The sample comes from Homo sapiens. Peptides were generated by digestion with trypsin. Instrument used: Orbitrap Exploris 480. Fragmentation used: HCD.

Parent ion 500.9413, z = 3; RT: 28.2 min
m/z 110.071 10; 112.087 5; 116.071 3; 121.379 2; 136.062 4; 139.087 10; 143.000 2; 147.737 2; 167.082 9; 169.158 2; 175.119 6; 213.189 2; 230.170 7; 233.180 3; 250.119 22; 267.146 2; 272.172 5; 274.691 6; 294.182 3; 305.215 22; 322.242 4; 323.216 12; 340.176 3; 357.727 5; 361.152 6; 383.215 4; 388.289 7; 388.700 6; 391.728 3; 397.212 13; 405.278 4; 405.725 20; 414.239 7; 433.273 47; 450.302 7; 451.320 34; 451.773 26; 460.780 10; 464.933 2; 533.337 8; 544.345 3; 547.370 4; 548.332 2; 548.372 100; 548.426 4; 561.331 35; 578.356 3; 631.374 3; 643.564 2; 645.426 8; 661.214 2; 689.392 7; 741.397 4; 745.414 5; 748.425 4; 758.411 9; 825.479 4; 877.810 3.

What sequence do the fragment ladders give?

Charge 3+ and m/z 500.9413 put the neutral mass of the precursor at 1499.802 Da.

Stepping through the y ions from the C-terminus, beginning from water plus a proton (19.018):
y1 451.320: +432.302 = K(+304.21)
y2 548.372: +97.052 = P
y3 645.426: +97.054 = P
Spacing between the final y ion and MH+: 855.38 = residues left unassigned

b series, N-terminal end first, starting from the mass of a proton (1.007):
b1 433.273: +432.266 = Q with the terminal +304.21
b2 561.331: +128.058 = Q
b3 689.392: +128.061 = Q

From b 689.392, y 645.426 and the neutral mass: 167.00 = S(+79.97)

It matches [TMTpro]-QQQS[Phospho]PPK[TMTpro], which is 1499.799 Da by calculation.

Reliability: 0.99
Peaks accounted for: 451.320 y1; 548.372 y2; 274.691 y2++; 645.426 y3; 323.216 y3++; 433.273 b1; 561.331 b2; 689.392 b3; 357.727 y4-H3PO4++; 758.411 b4-H3PO4; 405.278 a1; 533.337 a2; 305.215 tag ion